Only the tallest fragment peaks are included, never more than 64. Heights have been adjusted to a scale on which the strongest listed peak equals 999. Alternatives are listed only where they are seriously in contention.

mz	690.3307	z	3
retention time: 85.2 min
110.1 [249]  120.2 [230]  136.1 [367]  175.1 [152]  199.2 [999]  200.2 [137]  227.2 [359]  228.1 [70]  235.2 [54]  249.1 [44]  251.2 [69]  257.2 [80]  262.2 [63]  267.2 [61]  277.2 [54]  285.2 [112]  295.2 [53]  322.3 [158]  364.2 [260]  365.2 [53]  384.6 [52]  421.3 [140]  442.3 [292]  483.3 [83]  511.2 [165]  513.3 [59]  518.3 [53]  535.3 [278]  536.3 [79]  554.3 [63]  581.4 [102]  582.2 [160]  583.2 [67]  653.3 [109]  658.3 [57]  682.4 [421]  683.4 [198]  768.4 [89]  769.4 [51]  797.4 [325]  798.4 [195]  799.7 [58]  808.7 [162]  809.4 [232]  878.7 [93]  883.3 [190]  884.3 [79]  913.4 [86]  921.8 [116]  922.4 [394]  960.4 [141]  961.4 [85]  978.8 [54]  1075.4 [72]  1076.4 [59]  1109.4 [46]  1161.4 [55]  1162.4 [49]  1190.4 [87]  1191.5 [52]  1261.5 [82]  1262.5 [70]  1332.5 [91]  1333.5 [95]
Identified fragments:
175.1 → y1
322.3 → y2
421.3 → y3
535.3 → y4
682.4 → y5
797.4 → y6
960.4 → y7
1075.4 → y8
1190.4 → y9
1261.5 → y10
1332.5 → y11
808.7 → y13²⁺
921.8 → y15²⁺
227.2 → b2
1109.4 → b10
518.3 → y4-NH3
199.2 → a2
913.4 → y15-NH3²⁺ or y15-H2O²⁺
110.1 → Imm-H
120.2 → Imm-F
136.1 → Imm-Y
536.3 → y4 M+1
683.4 → y5 M+1
798.4 → y6 M+1
961.4 → y7 M+1
1076.4 → y8 M+1
1191.5 → y9 M+1
1262.5 → y10 M+1
1333.5 → y11 M+1
Assignment: ILPEHFAADDYDFNVFR [0.99]
Molecular formula: C97H133N23O28
Error: +0.6 ppm
Explained intensity: 60%
Cleavages seen: 13 of 16
From protein: Uncharacterized protein (SPN3US_0065, G5DEF8)
Organism: Salmonella phage
Stretches of unproven order: P3-E4, H5-F6

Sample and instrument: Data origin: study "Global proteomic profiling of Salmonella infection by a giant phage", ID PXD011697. Material from Salmonella phage SPN3US was analysed. Experimental condition: material: cells; medium: M9CA medium with glucose. Peptides were produced with trypsin as the protease. Instrument = Orbitrap Fusion Lumos. MS2 resolution: low (0.5 m/z tolerance).